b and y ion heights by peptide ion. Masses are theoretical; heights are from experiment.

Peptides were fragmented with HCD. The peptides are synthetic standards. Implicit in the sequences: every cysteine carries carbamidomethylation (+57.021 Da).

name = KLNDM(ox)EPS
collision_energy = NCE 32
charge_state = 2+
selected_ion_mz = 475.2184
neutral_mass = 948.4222
[106.050:4] <y1>
[203.103:100] <y2>
[356.229:3] <b3>
[471.256:15] <b4>
[618.292:9] <b5>
[747.334:40] <b6>
END

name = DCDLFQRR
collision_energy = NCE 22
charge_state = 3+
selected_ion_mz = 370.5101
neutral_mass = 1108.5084
[175.119:2] <y1>
[230.143:4] <y3++>
[276.065:6] <b2>
[303.677:12] <y4++>
[360.219:46] <y5++>
[391.092:2] <b3>
[417.733:100] <y6++>
[497.748:22] <y7++>
END

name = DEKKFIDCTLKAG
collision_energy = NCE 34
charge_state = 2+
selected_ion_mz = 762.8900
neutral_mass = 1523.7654
[147.076:7] <y2>
[245.077:25] <b2>
[275.171:100] <y3>
[373.172:17] <b3>
[388.255:14] <y4>
[489.303:7] <y5>
[501.267:32] <b4>
[569.266:12] <b9++>
[625.808:10] <b10++>
[640.855:24] <y11++>
[648.335:41] <b5>
[649.334:31] <y6>
[689.855:20] <b11++>
[705.376:15] <y12++>
[725.374:19] <b12++>
[761.419:31] <b6>
[764.361:20] <y7>
[876.446:24] <b7>
[877.445:25] <y8>
[1024.513:37] <y9>
[1036.477:5] <b8>
[1137.525:17] <b9>
[1152.608:24] <y10>
[1250.609:25] <b10>
END

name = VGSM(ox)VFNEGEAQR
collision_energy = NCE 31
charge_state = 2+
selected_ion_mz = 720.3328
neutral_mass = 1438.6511
[157.097:4] <b2>
[175.119:11] <y1>
[244.129:8] <b3>
[303.178:6] <y2>
[374.215:18] <y3>
[391.165:29] <b4>
[490.233:11] <b5>
[503.257:5] <y4>
[560.279:32] <y5>
[598.772:7] <y10++>
[637.301:5] <b6>
[642.288:2] <y11++>
[670.799:3] <y12++>
[689.321:23] <y6>
[751.344:4] <b7>
[803.364:56] <y7>
[950.433:100] <y8>
[1049.501:35] <y9>
[1196.536:3] <y10>
[1340.590:3] <y12>
END

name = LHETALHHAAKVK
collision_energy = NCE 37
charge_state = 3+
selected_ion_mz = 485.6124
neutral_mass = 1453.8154
[147.113:50] <y1>
[246.181:31] <y2>
[251.150:100] <b2>
[327.208:28] <y6++>
[374.276:12] <y3>
[380.193:16] <b3>
[445.313:16] <y4>
[516.350:24] <y5>
[552.278:59] <b5>
[602.844:6] <y11++>
[653.409:27] <y6>
[665.362:20] <b6>
[790.468:7] <y7>
[802.421:6] <b7>
END

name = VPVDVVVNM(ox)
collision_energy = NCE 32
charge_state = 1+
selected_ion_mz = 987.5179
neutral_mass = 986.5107
[166.053:5] <y1>
[197.128:14] <b2>
[280.096:18] <y2>
[296.197:5] <b3>
[379.165:5] <y3>
[411.224:98] <b4>
[478.233:3] <y4>
[510.292:100] <b5>
[609.361:50] <b6>
[708.429:6] <b7>
[822.472:2] <b8>
END

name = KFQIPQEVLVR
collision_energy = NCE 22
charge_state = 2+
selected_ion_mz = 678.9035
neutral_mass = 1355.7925
[175.119:7] <y1>
[276.171:11] <b2>
[387.271:2] <y3>
[404.229:9] <b3>
[420.751:2] <y7++>
[477.293:1] <y8++>
[486.340:4] <y4>
[517.313:52] <b4>
[541.322:2] <y9++>
[614.366:2] <b5>
[614.856:21] <y10++>
[743.441:2] <y6>
[840.494:100] <y7>
[871.467:3] <b7>
[953.578:14] <y8>
[970.536:2] <b8>
[1081.636:17] <y9>
[1083.620:1] <b9>
[1182.688:4] <b10>
[1228.705:21] <y10>
END

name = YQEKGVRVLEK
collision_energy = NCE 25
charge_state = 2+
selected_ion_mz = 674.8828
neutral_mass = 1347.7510
[147.113:30] <y1>
[276.155:25] <y2>
[292.129:99] <b2>
[389.239:12] <y3>
[421.172:47] <b3>
[464.801:10] <y8++>
[488.308:6] <y4>
[529.322:56] <y9++>
[537.309:17] <b9++>
[549.267:7] <b4>
[593.351:45] <y10++>
[601.830:100] <b10++>
[606.288:9] <b5>
[644.409:23] <y5>
[705.357:9] <b6>
[743.477:13] <y6>
[800.499:82] <y7>
[861.458:12] <b7>
[928.594:66] <y8>
[960.526:8] <b8>
[1057.636:95] <y9>
[1073.610:34] <b9>
[1202.653:39] <b10>
END

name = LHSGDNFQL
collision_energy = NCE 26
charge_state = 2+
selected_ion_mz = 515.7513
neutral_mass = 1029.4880
[132.102:26] <y1>
[251.150:12] <b2>
[260.160:12] <y2>
[312.640:4] <b6++>
[338.182:2] <b3>
[386.175:30] <b7++>
[407.229:1] <y3>
[450.204:8] <b8++>
[510.231:7] <b5>
[624.274:100] <b6>
[771.342:61] <b7>
[899.401:37] <b8>
END